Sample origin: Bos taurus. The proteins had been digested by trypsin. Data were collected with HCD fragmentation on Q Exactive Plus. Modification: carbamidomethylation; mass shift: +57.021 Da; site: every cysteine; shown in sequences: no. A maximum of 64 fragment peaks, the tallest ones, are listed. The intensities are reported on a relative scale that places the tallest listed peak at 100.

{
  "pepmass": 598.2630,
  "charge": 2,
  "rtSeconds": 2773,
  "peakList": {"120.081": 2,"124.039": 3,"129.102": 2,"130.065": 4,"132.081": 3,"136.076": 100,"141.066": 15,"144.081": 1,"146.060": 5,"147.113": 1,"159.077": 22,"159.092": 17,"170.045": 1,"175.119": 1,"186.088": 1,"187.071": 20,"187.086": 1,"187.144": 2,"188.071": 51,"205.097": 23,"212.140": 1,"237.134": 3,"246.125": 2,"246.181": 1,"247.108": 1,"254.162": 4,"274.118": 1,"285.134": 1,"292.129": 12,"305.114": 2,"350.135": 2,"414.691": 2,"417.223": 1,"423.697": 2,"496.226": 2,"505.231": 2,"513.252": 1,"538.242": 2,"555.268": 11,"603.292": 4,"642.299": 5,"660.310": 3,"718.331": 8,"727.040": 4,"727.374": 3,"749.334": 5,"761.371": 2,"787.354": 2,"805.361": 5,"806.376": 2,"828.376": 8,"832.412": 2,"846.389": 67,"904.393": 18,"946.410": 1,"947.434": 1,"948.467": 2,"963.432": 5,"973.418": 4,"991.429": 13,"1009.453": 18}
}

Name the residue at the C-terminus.
W, that is, tryptophan.

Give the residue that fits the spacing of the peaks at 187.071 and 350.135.
The two peaks differ by 163.064; this matches tyrosine (Y), residue mass 163.063.

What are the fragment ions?
y1 +W at 205.097, y2 +S at 292.129, y5 +RWD at 749.334, y6 +P at 846.389, y6^2+ at 423.697, y7 +Y at 1009.453, y7^2+ at 505.231, b2 +GE at 187.071, b3 +Y at 350.135, b5 +PR at 603.292, b7 +WD at 904.393, b8 +S at 991.429, y1-H2O at 187.086, y2-H2O at 274.118, y6-H2O at 828.376, y6-H2O^2+ at 414.691, b8-H2O at 973.418, a2 at 159.077, a8 at 963.432, internal-PR at 254.162, internal-YPR at 417.223, internal-PRWD at 555.268, internal-PRWDS at 642.299, immonium Y at 136.076, immonium W at 159.092

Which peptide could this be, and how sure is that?
GEYPRWDSW 99%

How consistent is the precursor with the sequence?
Calculated m/z: 598.2620; error: +1.7 ppm.

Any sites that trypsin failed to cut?
1 (after R5).